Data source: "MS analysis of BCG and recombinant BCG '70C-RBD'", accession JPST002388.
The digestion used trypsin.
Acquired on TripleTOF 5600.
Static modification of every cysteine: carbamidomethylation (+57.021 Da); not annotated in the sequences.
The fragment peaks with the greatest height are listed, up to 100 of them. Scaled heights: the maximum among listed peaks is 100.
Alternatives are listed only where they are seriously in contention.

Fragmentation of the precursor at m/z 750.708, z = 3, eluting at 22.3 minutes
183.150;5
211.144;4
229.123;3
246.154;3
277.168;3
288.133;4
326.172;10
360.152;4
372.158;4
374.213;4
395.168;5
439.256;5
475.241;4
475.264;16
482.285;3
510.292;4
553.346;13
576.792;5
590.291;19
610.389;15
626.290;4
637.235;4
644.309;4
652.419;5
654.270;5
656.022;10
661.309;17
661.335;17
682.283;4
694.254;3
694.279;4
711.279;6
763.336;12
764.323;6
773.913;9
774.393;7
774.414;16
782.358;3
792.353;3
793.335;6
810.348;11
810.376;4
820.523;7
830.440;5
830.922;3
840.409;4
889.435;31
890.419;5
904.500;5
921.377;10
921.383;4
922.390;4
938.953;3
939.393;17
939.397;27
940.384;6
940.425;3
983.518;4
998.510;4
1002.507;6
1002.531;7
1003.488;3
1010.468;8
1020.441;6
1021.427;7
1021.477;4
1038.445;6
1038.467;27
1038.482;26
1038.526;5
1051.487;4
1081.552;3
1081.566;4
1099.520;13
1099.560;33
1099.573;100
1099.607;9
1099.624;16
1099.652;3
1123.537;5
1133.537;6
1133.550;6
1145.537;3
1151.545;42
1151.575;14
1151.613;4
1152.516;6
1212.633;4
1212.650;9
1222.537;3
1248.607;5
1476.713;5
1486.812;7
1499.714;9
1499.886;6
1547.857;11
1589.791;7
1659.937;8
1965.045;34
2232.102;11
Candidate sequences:
  QEHCVGVEVLPLDLADTQAR, 99%
PTMs: only the fixed ones; Chemical formula: C95H156N28O33S; Intensity explained: 50%; Backbone bonds with an ion: 16 of 19; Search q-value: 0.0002; Order not fixed by the main ion series: Q1-H3, C4-V5
Fragment ions: 246.154 = y2 | 374.213 = y3 | 475.264 = y4 | 590.291 = y5 | 661.335 = y6 | 774.414 = y7 | 889.435 = y8 | 1002.531 = y9 | 1099.573 = y10 | 1212.650 = y11 | 395.168 = b3 | 654.270 = b5 | 711.279 = b6 | 810.348 = b7 | 939.397 = b8 | 1038.467 = b9 | 1151.545 = b10 | 1248.607 = b11 | 1476.713 = b13 | 1589.791 = b14 | 830.922 = b15++ | 938.953 = b17++ | 1038.526 = b19++ | 229.123 = y2-NH3 | 644.309 = y6-NH3 | 1081.566 = y10-H2O | 637.235 = b5-NH3 | 694.254 = b6-NH3 | 792.353 = b7-H2O | 793.335 = b7-NH3 | 921.383 = b8-H2O | 922.390 = b8-NH3 | 1020.441 = b9-H2O | 1021.427 = b9-NH3 | 1133.537 = b10-H2O | 782.358 = a7 | 1010.468 = a9 | 183.150 = LP-CO internal | 211.144 = LP internal | 326.172 = PLD internal | 439.256 = EVLP internal | 510.292 = PLDLA internal